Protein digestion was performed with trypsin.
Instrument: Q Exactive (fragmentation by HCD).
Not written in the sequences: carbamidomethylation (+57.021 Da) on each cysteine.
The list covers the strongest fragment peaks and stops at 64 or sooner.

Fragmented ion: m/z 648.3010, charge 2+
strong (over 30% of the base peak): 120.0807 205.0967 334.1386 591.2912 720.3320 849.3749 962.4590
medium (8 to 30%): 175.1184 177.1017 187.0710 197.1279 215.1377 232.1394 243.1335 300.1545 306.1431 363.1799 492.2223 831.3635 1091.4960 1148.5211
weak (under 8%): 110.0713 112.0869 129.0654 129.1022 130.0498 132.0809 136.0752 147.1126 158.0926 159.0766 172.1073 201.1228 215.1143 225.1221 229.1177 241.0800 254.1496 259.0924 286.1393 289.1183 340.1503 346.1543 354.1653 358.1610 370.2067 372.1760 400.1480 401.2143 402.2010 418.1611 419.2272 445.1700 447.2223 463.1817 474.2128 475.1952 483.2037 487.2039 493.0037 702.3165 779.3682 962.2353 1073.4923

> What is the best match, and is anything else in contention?
#1 FGEIEEVEMGR: 99%

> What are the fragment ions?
{"112.0869": "imm. R-NH3", "120.0807": "imm. F", "158.0926": "y1-NH3", "159.0766": "GE-CO internal", "175.1184": "y1", "177.1017": "a2", "187.0710": "GE internal", "201.1228": "EV-CO internal", "205.0967": "b2", "215.1143": "y2-NH3", "215.1377": "EI-CO internal", "225.1221": "EI-H2O internal", "229.1177": "EV internal", "232.1394": "y2", "241.0800": "EE-H2O internal", "243.1335": "EI internal", "259.0924": "EE internal", "300.1545": "GEI internal", "306.1431": "a3", "334.1386": "b3", "340.1503": "EEV-H2O internal", "346.1543": "y3-NH3", "354.1653": "EIE-H2O internal", "358.1610": "EEV internal", "363.1799": "y3", "372.1760": "EIE internal", "419.2272": "a4", "447.2223": "b4", "474.2128": "y4-H2O", "475.1952": "y4-NH3", "487.2039": "EEVE internal", "492.2223": "y4", "591.2912": "y5", "702.3165": "y6-H2O", "720.3320": "y6", "831.3635": "y7-H2O", "849.3749": "y7", "962.4590": "y8", "1073.4923": "y9-H2O", "1091.4960": "y9", "1148.5211": "y10"}